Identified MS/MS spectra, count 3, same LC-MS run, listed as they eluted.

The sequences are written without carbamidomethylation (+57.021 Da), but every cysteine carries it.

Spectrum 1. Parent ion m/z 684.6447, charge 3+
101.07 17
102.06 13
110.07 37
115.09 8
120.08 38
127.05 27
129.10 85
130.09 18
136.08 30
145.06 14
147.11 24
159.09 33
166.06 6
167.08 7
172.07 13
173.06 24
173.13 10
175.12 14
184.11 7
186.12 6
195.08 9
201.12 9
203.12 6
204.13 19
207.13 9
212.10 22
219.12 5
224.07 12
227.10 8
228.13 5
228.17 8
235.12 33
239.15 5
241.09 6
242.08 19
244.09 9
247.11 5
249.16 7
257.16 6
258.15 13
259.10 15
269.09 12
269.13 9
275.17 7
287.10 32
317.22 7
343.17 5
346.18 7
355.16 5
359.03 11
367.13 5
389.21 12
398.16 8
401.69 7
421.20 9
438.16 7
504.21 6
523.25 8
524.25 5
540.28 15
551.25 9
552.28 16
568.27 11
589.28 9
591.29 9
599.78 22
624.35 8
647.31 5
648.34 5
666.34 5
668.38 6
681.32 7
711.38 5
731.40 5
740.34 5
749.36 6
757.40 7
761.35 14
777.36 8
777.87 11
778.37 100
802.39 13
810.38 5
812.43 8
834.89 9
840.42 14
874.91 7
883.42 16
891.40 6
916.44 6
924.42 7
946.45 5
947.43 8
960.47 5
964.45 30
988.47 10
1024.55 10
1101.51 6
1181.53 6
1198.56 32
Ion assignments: 147.11 (y1+), 275.17 (y2+), 389.21 (y3+), 552.28 (y4+), 681.32 (y5+), 778.37 (y6+), 964.45 (y7+), 1101.51 (y8+), 1198.56 (y9+), 599.78 (y9++), 749.36 (y12++), 777.87 (y13++), 834.89 (y14++), 883.42 (y15++), 589.28 (y15+++), 173.06 (b2+), 287.10 (b3+), 129.10 (y1-H2O+), 130.09 (y1-NH3+), 257.16 (y2-H2O+), 258.15 (y2-NH3+), 761.35 (y6-NH3+), 946.45 (y7-H2O+), 947.43 (y7-NH3+), 1181.53 (y9-NH3+), 874.91 (y15-NH3++), 269.09 (b3-H2O+), 367.13 (b4-NH3+), 145.06 (a2+), 259.10 (a3+), 172.07 (int(GN)), 184.11 (int(NP-CO)), 212.10 (int(NP)), 227.10 (int(PE)), 235.12 (int(PH)), 244.09 (int(GEG)), 269.13 (int(GNP)), 398.16 (int(PNGE)), 421.20 (int(PHW)), 504.21 (int(PEYN)), 568.27 (int(PNGEGL)), 101.07 (Imm-Q), 102.06 (Imm-E), 110.07 (Imm-H), 136.08 (Imm-Y), 159.09 (Imm-W)
Best hit: N(deam)GNPNGEGLPHWPEYNQK (confidence 85%); else NGN(deam)PNGEGLPHWPEYNQK (confidence 15%)
Formula: C90H126N26O30
Calculated monoisotopic mass: 2050.9133 Da

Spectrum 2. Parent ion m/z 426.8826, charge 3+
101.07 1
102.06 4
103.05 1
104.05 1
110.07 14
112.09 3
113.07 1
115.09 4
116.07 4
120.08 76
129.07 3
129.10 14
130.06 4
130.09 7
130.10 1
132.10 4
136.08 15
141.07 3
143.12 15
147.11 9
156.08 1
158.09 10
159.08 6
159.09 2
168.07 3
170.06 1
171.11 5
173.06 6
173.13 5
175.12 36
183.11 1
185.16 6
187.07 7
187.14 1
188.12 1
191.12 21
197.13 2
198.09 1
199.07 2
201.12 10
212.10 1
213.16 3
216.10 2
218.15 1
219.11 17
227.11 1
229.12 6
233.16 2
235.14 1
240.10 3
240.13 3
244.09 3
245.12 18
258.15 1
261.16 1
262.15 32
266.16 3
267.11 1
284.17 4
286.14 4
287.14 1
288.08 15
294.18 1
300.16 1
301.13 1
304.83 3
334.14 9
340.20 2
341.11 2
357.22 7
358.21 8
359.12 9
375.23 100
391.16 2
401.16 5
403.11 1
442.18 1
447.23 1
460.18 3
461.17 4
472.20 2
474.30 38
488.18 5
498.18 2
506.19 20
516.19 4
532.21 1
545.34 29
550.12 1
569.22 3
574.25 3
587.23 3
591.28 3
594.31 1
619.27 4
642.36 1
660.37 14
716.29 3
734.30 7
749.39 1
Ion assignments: 175.12 (y1+), 262.15 (y2+), 375.23 (y3+), 188.12 (y3++), 474.30 (y4+), 545.34 (y5+), 660.37 (y6+), 219.11 (b2+), 334.14 (b3+), 391.16 (b4+), 506.19 (b5+), 619.27 (b6+), 734.30 (b7+), 158.09 (y1-NH3+), 245.12 (y2-NH3+), 357.22 (y3-H2O+), 358.21 (y3-NH3+), 642.36 (y6-H2O+), 488.18 (b5-H2O+), 716.29 (b7-H2O+), 191.12 (a2+), 591.28 (a6+), 143.12 (int(AV-CO)), 159.08 (int(AD-CO)), 171.11 (int(AV)), 173.06 (int(DG)), 173.13 (int(LS-CO)), 183.11 (int(LS-H2O)), 185.16 (int(VL-CO)), 187.07 (int(AD)), 201.12 (int(LS)), 213.16 (int(VL)), 229.12 (int(DL)), 244.09 (int(ADG)), 286.14 (int(GDL)), 288.08 (int(DGD)), 300.16 (int(LDA)), 359.12 (int(ADGD)), 112.09 (Imm-R-NH3), 120.08 (Imm-F)
Best hit: FADGDLDAVLSR (confidence 99%)
Formula: C55H87N15O20
Calculated monoisotopic mass: 1277.6252 Da

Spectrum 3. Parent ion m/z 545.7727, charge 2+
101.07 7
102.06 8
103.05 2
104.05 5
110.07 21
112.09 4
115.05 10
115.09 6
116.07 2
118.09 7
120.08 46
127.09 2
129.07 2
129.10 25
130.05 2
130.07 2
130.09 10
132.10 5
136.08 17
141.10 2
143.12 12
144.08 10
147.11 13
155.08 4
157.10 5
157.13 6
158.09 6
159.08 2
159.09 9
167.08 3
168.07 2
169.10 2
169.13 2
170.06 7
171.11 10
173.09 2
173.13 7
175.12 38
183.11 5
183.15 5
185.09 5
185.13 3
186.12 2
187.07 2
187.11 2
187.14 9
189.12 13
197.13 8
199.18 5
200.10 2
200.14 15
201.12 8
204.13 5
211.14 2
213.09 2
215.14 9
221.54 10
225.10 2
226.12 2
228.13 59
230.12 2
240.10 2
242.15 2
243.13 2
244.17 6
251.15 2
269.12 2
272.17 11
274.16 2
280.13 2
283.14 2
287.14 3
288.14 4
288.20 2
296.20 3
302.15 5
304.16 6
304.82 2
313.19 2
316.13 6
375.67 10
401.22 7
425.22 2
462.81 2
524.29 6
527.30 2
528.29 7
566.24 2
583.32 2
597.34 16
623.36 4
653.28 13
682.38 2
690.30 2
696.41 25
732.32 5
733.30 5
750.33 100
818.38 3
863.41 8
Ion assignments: 175.12 (y1+), 304.16 (y2+), 566.24 (y4+), 653.28 (y5+), 750.33 (y6+), 375.67 (y6++), 863.41 (y7+), 115.05 (b1+), 228.13 (b2+), 158.09 (y1-NH3+), 287.14 (y2-NH3+), 732.32 (y6-H2O+), 733.30 (y6-NH3+), 200.14 (a2+), 316.13 (int(PSM)), 102.06 (Imm-E), 104.05 (Imm-M), 112.09 (Imm-R-NH3)
Best hit: (carb)-ALLPSMMER (confidence 99%)
Formula: C45H79N13O14S2
Calculated monoisotopic mass: 1089.5311 Da

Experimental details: Material from Homo sapiens was analysed. Recorded for this sample: material: liver tissue; method: LC-MS/MS, Q Exactive HF. Proteins were proteolysed with trypsin. Fragmentation mode: HCD.